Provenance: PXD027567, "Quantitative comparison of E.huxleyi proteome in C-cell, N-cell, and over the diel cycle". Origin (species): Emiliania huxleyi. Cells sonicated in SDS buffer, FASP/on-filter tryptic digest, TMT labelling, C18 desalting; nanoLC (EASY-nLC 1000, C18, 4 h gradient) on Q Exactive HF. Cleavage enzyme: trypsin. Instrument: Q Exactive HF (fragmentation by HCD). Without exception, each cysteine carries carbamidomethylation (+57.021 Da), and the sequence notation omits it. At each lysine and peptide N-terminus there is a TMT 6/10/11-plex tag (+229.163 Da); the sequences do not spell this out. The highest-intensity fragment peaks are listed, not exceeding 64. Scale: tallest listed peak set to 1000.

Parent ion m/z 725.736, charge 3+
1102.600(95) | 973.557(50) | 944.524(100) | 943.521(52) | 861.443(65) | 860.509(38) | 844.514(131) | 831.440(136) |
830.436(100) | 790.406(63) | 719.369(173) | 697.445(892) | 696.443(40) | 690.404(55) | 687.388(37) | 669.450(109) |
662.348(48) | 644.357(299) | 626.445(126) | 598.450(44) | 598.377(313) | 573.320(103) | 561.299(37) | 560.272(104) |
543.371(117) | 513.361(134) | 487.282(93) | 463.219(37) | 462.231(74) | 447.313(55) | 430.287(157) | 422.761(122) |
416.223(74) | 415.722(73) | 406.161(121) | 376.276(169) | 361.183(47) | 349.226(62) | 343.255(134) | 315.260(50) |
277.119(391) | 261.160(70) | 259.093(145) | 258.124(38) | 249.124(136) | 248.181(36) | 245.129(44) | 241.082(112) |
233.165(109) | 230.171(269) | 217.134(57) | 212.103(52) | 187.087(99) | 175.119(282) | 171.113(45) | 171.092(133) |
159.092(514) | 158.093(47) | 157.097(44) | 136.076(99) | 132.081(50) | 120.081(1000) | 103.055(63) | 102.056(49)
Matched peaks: 175.12 = y1, 361.18 = y3, 462.23 = y4, 561.30 = y5, 662.35 = y6, 719.37 = y7, 790.41 = y8, 861.44 = y9, 343.26 = b1, 430.29 = b2, 598.38 = b4, 697.45 = b5, 844.51 = b6, 973.56 = b7, 1102.60 = b8, 158.09 = y1-NH3, 315.26 = a1, 669.45 = a5, 171.11 = int. AV, 241.08 = int. EE-H2O, 249.12 = int. FE-CO, 259.09 = int. EE, 277.12 = int. FE, 406.16 = int. FEE, 102.06 = imm(E), 120.08 = imm(F), 230.17 = cleaved tag
Peptide call: ISPAVFEELVAAGTVTADR (near certain)
Mods: only the fixed ones
Molecular formula: C94[13C]4H160N23[15N]O31
Calculated monoisotopic mass: 2174.1786 Da
Share of listed intensity explained: 58%
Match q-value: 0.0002
Measured neutral mass: 2174.186 Da